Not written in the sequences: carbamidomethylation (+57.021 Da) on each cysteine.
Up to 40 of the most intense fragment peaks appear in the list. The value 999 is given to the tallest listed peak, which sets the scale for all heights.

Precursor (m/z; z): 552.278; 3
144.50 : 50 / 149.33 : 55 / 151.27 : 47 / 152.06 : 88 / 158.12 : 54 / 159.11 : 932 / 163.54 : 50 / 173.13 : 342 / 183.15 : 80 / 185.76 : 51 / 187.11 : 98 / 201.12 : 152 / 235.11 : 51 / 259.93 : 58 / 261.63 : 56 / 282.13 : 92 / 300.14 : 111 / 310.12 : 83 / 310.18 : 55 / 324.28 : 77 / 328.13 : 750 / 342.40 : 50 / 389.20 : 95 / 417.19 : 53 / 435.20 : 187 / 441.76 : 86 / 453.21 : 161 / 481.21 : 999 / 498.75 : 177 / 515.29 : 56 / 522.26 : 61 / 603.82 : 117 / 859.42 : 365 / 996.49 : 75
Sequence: SVDFPLHNVNDLER
Estimated probability: 0.90
Mods: none
Chemical formula: C72H111N21O24
Calculated mass: 1653.8111 Da
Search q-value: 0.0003
Protein match: Male abnormal protein mab-31 (mab-31, Q9N3E2)
Location: 313-326
Species: Caenorhabditis elegans
Measured neutral mass: 1653.812 Da
Order not fixed by the main ion series: S1-V2, D3-F4, P5-L6, N8-R14
Peak assignments: 159.11 [a2], 187.11 [b2], 498.75 [y8++], 603.82 [y10++], 859.42 [y7], 996.49 [y8]

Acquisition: Sample organism: Caenorhabditis elegans. Recorded for this sample: material: whole worm lysate, RNA bait pulldown; time: gravid adult; medium: NGM plates with E. coli HB101. Proteins were proteolysed with trypsin. Instrument = Q Exactive. Note that fragments of known charge are reported as if singly charged.